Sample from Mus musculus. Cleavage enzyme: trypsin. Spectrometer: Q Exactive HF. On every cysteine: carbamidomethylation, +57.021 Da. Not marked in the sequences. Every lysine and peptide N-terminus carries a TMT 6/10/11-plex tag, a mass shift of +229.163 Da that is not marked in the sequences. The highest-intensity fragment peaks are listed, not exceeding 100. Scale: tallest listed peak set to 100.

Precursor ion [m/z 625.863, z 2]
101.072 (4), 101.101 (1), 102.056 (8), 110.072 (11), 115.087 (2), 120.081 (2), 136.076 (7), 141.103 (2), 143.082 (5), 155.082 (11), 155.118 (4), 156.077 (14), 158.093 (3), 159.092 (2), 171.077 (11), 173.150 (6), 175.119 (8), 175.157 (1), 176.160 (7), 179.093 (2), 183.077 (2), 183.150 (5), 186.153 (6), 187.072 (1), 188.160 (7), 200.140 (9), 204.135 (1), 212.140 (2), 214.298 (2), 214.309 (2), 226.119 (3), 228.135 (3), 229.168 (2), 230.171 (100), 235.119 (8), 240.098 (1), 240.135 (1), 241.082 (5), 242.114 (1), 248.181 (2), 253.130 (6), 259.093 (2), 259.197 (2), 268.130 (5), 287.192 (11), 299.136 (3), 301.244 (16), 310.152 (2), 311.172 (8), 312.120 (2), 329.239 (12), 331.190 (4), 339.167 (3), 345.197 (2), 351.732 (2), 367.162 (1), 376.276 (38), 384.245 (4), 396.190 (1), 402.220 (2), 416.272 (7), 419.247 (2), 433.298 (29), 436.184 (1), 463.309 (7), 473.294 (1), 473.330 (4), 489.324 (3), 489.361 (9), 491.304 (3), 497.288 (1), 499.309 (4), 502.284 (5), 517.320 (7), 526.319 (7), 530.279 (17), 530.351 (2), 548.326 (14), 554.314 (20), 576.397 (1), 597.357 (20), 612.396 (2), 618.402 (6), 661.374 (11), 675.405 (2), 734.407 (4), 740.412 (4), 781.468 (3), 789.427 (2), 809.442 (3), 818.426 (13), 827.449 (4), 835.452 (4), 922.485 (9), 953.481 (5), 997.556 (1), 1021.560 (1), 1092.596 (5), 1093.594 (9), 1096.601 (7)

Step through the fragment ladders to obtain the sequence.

Precursor record: m/z 625.863 | charge 2+ | neutral mass 1249.711 Da.

From a start of water plus a proton (19.018), the y ions read from the C-terminal end:
y1 376.276: +357.258 = K(+229.16)
y2 433.298: +57.022 = G
y3 548.326: +115.028 = D
y4 734.407: +186.081 = W
y5 835.452: +101.045 = T
y6 922.485: +87.033 = S
Last y ion to MH+: 328.23 = V with the terminal +229.16

b fragments, read from the N-terminus, starting with one proton (1.007):
b1 329.239: +328.232 = V with the terminal +229.16
b2 416.272: +87.033 = S
b3 517.320: +101.048 = T
b5 818.426: +301.106 = maybe D + W; order not shown
The whole peptide (MH+ - H2O) lies 414.28 above the last b ion, matching maybe G + K(+229.16); order not shown

Peptide match VSTWDGK; calc. mass 1249.707 Da.

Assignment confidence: almost certain
Fragment assignments: tag ion at 230.171, y1 at 376.276, y2 at 433.298, a1 at 301.244, y3 at 548.326, b5 at 818.426, b1 at 329.239, y6 at 922.485, b3 at 517.320, b2 at 416.272, b3-H2O at 499.309, y4 at 734.407, y5 at 835.452, a3 at 489.324, imm. W at 159.092